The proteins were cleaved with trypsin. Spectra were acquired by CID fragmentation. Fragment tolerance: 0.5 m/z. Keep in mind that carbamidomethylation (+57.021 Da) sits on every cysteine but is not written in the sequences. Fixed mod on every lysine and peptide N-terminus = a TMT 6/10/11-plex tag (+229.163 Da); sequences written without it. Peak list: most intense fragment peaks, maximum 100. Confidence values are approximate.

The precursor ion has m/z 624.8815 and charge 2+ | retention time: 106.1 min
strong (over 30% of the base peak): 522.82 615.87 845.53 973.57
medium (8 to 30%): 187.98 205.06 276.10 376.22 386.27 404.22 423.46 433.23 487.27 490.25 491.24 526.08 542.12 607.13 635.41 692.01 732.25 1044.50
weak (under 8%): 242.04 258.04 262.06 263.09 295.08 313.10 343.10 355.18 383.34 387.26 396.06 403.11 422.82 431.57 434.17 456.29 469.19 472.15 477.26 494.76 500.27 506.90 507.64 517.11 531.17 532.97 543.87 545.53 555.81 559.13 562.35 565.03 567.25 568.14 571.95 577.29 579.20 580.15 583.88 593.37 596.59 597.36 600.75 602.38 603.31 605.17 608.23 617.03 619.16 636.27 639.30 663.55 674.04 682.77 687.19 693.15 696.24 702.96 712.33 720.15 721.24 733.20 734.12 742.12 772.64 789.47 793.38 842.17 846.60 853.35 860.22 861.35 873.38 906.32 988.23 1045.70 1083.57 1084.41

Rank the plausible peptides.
{"ILYLIQAW": "secure"}

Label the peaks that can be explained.
y1 (205.06), y2-H2O (258.04), y2 (276.10), y3 (404.22), b2 (456.29), parent-H2O++ (615.87), y6 (793.38), b5 (845.53), b5 isotope (846.60), b6 (973.57), b7 (1044.50), b7 isotope (1045.70)

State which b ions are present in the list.
b2, b5, b6 and b7.

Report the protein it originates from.
Hepatocyte growth factor-regulated tyrosine kinase substrate (HGS, O14964), residues 108 to 115.

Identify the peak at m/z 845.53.
Ion: b5. m/z: 845.53. Corresponds to the first 5 residues (ILYLI), charge 1+.

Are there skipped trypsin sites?
No.